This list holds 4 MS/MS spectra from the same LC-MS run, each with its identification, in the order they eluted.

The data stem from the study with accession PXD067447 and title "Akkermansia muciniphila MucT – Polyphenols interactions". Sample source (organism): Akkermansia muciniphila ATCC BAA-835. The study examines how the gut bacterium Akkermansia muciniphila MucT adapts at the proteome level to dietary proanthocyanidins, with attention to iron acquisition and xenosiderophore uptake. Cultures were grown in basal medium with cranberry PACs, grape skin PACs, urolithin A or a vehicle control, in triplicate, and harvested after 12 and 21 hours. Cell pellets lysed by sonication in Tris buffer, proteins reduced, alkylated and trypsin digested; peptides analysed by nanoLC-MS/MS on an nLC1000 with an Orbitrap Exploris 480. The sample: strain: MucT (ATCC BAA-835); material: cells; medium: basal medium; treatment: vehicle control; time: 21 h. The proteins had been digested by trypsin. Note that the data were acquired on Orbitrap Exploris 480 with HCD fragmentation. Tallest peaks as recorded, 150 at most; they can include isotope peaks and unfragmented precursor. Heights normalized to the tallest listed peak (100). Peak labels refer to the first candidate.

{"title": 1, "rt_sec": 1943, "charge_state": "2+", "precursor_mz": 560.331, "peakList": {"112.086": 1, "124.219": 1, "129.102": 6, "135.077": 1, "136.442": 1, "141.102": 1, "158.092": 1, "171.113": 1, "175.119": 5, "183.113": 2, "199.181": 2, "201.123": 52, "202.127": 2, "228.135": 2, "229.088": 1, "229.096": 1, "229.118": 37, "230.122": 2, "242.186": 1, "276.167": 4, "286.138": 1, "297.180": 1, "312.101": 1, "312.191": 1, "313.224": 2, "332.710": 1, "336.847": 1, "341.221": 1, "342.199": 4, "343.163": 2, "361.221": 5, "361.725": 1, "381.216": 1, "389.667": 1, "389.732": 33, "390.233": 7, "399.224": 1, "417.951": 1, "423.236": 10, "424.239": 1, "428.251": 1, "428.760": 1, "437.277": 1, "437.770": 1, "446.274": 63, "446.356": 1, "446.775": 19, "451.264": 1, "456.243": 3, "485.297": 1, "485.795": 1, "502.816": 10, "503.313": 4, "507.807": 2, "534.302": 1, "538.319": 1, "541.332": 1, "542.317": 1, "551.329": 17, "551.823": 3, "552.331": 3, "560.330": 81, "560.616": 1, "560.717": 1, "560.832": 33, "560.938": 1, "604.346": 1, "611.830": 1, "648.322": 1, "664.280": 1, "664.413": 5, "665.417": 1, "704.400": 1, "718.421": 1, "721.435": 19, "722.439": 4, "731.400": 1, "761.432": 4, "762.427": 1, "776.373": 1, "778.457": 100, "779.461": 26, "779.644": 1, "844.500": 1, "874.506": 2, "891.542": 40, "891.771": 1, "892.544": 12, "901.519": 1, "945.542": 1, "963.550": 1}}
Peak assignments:
* 175.119 = y1+
* 276.167 = y2+
* 423.236 = y3+
* 551.329 = y4+
* 664.413 = y5+
* 332.710 = y5++
* 721.435 = y6+
* 361.221 = y6++
* 778.457 = y7+
* 389.732 = y7++
* 891.542 = y8+
* 446.274 = y8++
* 502.816 = y9++
* 229.118 = b2+
* 342.199 = b3+
* 399.224 = b4+
* 456.243 = b5+
* 844.500 = b8+
* 945.542 = b9+
* 158.092 = y1-NH3+
* 534.302 = y4-NH3+
* 761.432 = y7-NH3+
* 381.216 = b4-H2O+
* 201.123 = a2+
* 428.251 = a5+
* 560.330 = p++
* 171.113 = LG internal
* 228.135 = LGG internal
* 242.186 = LK internal
* 341.221 = LLGG internal
* 112.086 = Imm-R-NH3
* 202.127 = a2+ isotope
* 230.122 = b2+ isotope
* 361.725 = y6++ isotope
* 390.233 = y7++ isotope
* 424.239 = y3+ isotope
* 446.775 = y8++ isotope
* 503.313 = y9++ isotope
* 552.331 = y4+ isotope
* 560.832 = p++ isotope
* 665.417 = y5+ isotope
* 722.439 = y6+ isotope
* 779.461 = y7+ isotope
* 892.544 = y8+ isotope
Putative peptide: DLLGGLKFTR, probability 0.99
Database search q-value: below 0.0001; Precursor neutral mass: 1118.647 Da; Residues the ladder does not order: none

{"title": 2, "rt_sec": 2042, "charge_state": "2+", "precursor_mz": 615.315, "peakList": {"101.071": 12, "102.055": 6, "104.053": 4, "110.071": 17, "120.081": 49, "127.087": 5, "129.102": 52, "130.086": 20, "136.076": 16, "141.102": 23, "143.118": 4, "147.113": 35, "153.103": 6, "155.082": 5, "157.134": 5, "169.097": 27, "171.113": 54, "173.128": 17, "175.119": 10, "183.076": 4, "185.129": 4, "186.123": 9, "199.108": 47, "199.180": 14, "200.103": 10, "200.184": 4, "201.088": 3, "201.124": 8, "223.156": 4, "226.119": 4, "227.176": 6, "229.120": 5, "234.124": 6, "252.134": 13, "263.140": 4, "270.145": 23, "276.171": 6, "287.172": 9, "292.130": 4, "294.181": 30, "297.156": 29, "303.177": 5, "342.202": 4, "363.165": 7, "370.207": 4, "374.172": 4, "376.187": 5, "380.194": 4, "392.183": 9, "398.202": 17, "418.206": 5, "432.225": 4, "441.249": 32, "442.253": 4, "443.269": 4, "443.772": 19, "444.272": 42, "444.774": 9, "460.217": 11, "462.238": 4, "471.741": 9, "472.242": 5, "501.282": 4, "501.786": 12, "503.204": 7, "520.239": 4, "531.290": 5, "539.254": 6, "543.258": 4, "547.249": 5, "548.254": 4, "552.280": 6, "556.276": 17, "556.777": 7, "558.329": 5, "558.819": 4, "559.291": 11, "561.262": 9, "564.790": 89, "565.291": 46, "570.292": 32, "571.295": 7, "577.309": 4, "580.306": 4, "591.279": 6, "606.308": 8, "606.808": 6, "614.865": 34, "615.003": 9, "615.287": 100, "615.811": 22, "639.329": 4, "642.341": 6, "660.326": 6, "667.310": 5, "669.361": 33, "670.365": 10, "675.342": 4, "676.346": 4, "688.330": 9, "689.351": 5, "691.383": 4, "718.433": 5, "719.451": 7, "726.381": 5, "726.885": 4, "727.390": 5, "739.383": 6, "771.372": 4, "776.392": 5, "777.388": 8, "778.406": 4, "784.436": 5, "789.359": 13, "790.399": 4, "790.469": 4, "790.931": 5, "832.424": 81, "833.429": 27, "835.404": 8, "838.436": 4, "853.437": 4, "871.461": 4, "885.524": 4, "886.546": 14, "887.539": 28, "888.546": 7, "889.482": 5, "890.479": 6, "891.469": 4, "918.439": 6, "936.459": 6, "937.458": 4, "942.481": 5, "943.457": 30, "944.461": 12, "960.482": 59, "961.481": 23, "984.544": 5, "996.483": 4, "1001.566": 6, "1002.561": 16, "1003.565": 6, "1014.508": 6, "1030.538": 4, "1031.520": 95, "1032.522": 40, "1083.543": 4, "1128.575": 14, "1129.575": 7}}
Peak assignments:
* 147.113 = y1+
* 294.181 = y2+
* 441.249 = y3+
* 570.292 = y4+
* 669.361 = y5+
* 832.424 = y6+
* 960.482 = y7+
* 1031.520 = y8+
* 1128.575 = y9+
* 564.790 = y9++
* 199.108 = b2+
* 270.145 = b3+
* 398.202 = b4+
* 561.262 = b5+
* 129.102 = y1-H2O+
* 130.086 = y1-NH3+
* 276.171 = y2-H2O+
* 552.280 = y4-H2O+
* 942.481 = y7-H2O+
* 943.457 = y7-NH3+
* 471.741 = y7-H2O++
* 556.276 = y9-NH3++
* 252.134 = b3-H2O+
* 380.194 = b4-H2O+
* 543.258 = b5-H2O+
* 771.372 = b7-H2O+
* 918.439 = b8-H2O+
* 171.113 = a2+
* 370.207 = a4+
* 606.308 = p-H2O++
* 141.102 = PA-CO internal
* 169.097 = PA internal
* 200.103 = AQ internal
* 201.124 = VE-CO internal
* 229.120 = VE internal
* 263.140 = YV internal
* 292.130 = QY internal
* 297.156 = PAQ internal
* 363.165 = AQY internal
* 374.172 = YVE-H2O internal
* 376.187 = VEF internal
* 392.183 = YVE internal
* 460.217 = PAQY internal
* 520.239 = QYVE internal
* 539.254 = YVEF internal
* 559.291 = PAQYV internal
* 688.330 = PAQYVE internal
* 101.071 = Imm-Q
* 102.055 = Imm-E
* 120.081 = Imm-F
* 136.076 = Imm-Y
* 442.253 = y3+ isotope
* 472.242 = y7-H2O++ isotope
* 556.777 = y9-NH3++ isotope
* 565.291 = y9++ isotope
* 571.295 = y4+ isotope
* 606.808 = p-H2O++ isotope
* 670.365 = y5+ isotope
* 833.429 = y6+ isotope
* 944.461 = y7-NH3+ isotope
* 961.481 = y7+ isotope
* 1032.522 = y8+ isotope
* 1129.575 = y9+ isotope
Putative peptide: TPAQYVEFFK, probability 0.99
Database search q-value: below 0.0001; Precursor neutral mass: 1228.615 Da; Residues the ladder does not order: none
Probable co-eluting peptide: NFKAEVYVLTKEEGGR [z=3] - y1+ 175.119, y4+ 418.206, y5+ 547.249, y6+ 675.342, y7+ 776.392

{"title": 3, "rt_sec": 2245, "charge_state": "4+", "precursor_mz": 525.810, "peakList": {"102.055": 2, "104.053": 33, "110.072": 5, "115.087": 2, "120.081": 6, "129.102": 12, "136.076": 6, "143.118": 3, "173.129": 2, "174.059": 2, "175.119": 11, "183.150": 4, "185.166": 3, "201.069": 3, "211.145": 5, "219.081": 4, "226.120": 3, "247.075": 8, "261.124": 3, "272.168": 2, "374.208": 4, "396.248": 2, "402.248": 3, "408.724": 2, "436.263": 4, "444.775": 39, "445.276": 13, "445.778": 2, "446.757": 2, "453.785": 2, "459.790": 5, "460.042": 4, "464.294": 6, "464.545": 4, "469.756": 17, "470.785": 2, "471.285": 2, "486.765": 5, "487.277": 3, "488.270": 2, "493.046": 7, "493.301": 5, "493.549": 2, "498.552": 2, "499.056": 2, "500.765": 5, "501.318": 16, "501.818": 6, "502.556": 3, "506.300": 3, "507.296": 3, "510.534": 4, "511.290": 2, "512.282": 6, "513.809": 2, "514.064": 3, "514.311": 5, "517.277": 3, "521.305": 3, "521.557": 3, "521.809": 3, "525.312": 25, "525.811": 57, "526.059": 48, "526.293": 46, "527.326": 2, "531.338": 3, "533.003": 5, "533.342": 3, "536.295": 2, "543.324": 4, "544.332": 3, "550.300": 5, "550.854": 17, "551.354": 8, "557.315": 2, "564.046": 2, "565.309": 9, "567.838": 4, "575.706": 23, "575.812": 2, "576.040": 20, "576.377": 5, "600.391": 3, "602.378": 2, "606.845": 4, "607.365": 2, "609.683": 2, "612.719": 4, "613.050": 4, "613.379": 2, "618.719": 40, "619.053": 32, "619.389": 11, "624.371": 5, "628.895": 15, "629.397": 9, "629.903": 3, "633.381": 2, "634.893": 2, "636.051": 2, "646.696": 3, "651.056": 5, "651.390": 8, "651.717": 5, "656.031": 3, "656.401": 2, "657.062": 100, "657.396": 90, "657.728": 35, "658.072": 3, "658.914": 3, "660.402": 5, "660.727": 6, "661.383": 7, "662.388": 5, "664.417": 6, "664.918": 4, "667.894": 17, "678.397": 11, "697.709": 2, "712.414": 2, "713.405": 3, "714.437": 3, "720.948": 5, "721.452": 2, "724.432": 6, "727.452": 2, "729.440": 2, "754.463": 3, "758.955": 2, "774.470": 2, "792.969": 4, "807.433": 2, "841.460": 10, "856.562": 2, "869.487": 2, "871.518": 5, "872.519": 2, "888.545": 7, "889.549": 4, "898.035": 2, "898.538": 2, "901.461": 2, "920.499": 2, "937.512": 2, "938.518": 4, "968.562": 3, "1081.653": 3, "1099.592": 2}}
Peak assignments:
* 175.119 = y1+
* 531.338 = y4+
* 678.397 = y5+
* 396.248 = y6++
* 888.545 = y7+
* 444.775 = y7++
* 501.318 = y8++
* 550.854 = y9++
* 600.391 = y10++
* 628.895 = y11++
* 664.417 = y12++
* 720.948 = y13++
* 533.003 = y14+++
* 575.706 = y15+++
* 618.719 = y16+++
* 464.294 = y16++++
* 657.062 = y17+++
* 493.046 = y17++++
* 247.075 = b2+
* 901.461 = b8+
* 500.765 = b9++
* 1099.592 = b10+
* 550.300 = b10++
* 606.845 = b11++
* 514.311 = y4-NH3+
* 660.402 = y5-H2O+
* 661.383 = y5-NH3+
* 774.470 = y6-NH3+
* 871.518 = y7-NH3+
* 436.263 = y7-NH3++
* 219.081 = a2+
* 521.305 = p-H2O++++
* 521.557 = p-NH3++++
* 525.811 = p++++
* 183.150 = LP-CO internal
* 211.145 = LP internal
* 102.055 = Imm-E
* 104.053 = Imm-M
* 120.081 = Imm-F
* 445.276 = y7++ isotope
* 445.778 = y7++ 2nd isotope
* 464.545 = y16++++ isotope
* 493.301 = y17++++ isotope
* 493.549 = y17++++ 2nd isotope
* 501.818 = y8++ isotope
* 521.809 = p-NH3++++ isotope
* 526.059 = p++++ isotope
* 533.342 = y14+++ isotope
* 551.354 = y9++ isotope
* 576.040 = y15+++ isotope
* 576.377 = y15+++ 2nd isotope
* 619.053 = y16+++ isotope
* 619.389 = y16+++ 2nd isotope
* 629.397 = y11++ isotope
* 629.903 = y11++ 2nd isotope
* 657.396 = y17+++ isotope
* 657.728 = y17+++ 2nd isotope
* 662.388 = y5-NH3+ isotope
* 664.918 = y12++ isotope
* 721.452 = y13++ isotope
* 872.519 = y7-NH3+ isotope
* 889.549 = y7+ isotope
Putative peptide: MDEKRLAGVVLPLFSLRR, probability 0.99
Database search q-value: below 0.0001; Precursor neutral mass: 2099.211 Da; Residues the ladder does not order: S15-R17

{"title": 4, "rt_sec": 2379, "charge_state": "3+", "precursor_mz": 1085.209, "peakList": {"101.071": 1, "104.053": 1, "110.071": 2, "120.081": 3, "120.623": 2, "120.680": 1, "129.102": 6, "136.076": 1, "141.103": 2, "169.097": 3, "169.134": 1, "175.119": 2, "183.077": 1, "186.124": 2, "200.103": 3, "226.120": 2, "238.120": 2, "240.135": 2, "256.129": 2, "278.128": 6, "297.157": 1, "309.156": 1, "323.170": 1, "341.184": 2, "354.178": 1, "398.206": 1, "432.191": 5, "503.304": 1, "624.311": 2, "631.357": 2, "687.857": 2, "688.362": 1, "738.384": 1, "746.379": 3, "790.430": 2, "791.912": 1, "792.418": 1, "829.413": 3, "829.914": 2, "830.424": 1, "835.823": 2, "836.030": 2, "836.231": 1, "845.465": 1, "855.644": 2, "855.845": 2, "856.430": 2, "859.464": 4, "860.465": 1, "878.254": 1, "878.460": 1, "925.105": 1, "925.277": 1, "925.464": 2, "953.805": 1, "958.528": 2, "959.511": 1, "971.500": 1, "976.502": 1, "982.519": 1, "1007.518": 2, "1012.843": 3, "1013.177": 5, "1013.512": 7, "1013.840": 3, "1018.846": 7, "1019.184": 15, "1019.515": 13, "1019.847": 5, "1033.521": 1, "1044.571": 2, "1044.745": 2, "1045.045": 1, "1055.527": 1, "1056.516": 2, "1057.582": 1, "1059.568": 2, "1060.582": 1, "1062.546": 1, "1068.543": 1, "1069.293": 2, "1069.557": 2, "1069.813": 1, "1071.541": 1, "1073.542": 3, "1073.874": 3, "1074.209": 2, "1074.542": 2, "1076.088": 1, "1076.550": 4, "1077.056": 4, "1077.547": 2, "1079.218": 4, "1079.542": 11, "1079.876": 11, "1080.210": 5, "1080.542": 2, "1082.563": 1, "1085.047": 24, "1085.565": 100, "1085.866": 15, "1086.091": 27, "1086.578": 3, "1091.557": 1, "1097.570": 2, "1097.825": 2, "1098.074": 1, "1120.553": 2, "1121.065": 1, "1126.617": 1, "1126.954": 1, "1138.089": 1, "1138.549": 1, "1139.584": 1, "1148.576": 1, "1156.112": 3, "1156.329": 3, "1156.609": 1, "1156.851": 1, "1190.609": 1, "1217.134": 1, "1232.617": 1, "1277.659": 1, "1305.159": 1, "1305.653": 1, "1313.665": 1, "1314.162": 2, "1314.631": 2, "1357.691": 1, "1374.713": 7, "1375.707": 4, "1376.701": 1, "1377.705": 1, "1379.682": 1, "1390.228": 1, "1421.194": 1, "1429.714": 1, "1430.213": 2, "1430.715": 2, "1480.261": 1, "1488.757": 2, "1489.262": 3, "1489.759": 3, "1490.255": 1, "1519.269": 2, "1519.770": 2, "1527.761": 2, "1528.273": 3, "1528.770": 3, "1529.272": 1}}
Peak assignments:
* 175.119 = y1+
* 278.128 = y2+
* 790.430 = y6+
* 976.502 = y8+
* 624.311 = y10++
* 738.384 = y12++
* 1091.557 = y18++
* 1313.665 = y22++
* 1429.714 = y24++
* 1527.761 = y26++
* 1018.846 = y26+++
* 200.103 = b2+
* 297.157 = b3+
* 1232.617 = b22++
* 1488.757 = b26++
* 309.156 = y5-NH3++
* 1139.584 = y19-NH3++
* 1305.159 = y22-NH3++
* 1421.194 = y24-NH3++
* 1519.269 = y26-NH3++
* 183.077 = b2-NH3+
* 1055.527 = b10-NH3+
* 1073.542 = b19-NH3++
* 1079.218 = p-H2O+++
* 1079.542 = p-NH3+++
* 101.071 = Imm-Q
* 104.053 = Imm-M
* 110.071 = Imm-H
* 136.076 = Imm-Y
* 1019.184 = y26+++ isotope
* 1019.515 = y26+++ 2nd isotope
* 1019.847 = y26+++ 3rd isotope
* 1079.876 = p-NH3+++ isotope
* 1080.210 = p-NH3+++ 2nd isotope
* 1080.542 = p-NH3+++ 3rd isotope
* 1305.653 = y22-NH3++ isotope
* 1314.162 = y22++ isotope
* 1430.213 = y24++ isotope
* 1430.715 = y24++ 2nd isotope
* 1489.262 = b26++ isotope
* 1489.759 = b26++ 2nd isotope
* 1490.255 = b26++ 3rd isotope
* 1519.770 = y26-NH3++ isotope
* 1528.273 = y26++ isotope
* 1528.770 = y26++ 2nd isotope
* 1529.272 = y26++ 3rd isotope
Putative peptide: AQPVTMGHHLLAYVEMLDRDADRLKDCR, probability 0.90
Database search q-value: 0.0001; Precursor neutral mass: 3252.605 Da; Residues the ladder does not order: A1-Q2, T5-M6, G7-L10, L11-M16, L17-D18, R19-D20, A21-D22, R23-D26